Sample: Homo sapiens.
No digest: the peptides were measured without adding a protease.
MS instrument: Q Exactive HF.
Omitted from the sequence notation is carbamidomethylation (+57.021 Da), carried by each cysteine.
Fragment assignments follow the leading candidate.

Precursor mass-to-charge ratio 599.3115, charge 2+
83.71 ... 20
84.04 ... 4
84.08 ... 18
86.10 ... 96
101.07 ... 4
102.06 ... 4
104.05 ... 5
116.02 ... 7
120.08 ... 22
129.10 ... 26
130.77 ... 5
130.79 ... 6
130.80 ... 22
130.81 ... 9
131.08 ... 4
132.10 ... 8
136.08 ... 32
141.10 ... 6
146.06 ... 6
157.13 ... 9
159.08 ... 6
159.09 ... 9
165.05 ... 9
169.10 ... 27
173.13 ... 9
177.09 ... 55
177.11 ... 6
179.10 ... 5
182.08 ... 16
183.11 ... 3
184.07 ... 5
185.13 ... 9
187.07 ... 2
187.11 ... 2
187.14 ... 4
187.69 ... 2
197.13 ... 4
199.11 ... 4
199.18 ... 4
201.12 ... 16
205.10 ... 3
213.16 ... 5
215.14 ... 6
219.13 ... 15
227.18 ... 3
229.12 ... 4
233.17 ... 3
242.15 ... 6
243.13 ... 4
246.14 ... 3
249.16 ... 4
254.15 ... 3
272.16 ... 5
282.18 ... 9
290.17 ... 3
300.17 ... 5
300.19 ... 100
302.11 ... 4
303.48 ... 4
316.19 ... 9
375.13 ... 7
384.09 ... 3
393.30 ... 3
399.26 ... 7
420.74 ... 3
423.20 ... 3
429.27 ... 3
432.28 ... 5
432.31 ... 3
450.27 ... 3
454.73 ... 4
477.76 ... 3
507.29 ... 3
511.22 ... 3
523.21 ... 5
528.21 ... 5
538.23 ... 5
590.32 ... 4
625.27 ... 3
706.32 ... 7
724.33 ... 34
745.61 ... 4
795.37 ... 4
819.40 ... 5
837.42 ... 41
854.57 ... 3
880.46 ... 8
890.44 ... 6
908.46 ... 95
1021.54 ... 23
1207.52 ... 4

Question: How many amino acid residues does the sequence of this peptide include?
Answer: The peptide is 11 residues long.

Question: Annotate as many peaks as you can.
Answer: y2 +SA = 177.09; y3 +L = 290.17; b3 +KMY = 423.20; b4 +D = 538.23; b5 +S = 625.27; b6 +V = 724.33; b7 +L = 837.42; b8 +A = 908.46; b8++ = 454.73; b9 +L = 1021.54; y2-H2O = 159.08; y3-H2O = 272.16; b6-H2O = 706.32; b7-H2O = 819.40; b8-H2O = 890.44; a8 = 880.46; prec-H2O++ = 590.32; LA-CO internal = 157.13; SV-H2O internal = 169.10; LS-CO internal = 173.13; LS-H2O internal = 183.11; LA internal = 185.13; SV internal = 187.11; LS internal = 201.12; VL internal = 213.16; SVL-H2O internal = 282.18; SVL internal = 300.19; K-NH3 immonium = 84.08; L/I immonium = 86.10; M immonium = 104.05; Y immonium = 136.08

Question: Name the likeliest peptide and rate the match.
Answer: KMYDSVLALSA (firm, 99%)

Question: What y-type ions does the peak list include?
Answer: y2 and y3.

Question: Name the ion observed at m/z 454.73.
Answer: At m/z 454.73 the ion is b8++, which denotes the first 8 residues (KMYDSVLA), charge 2+.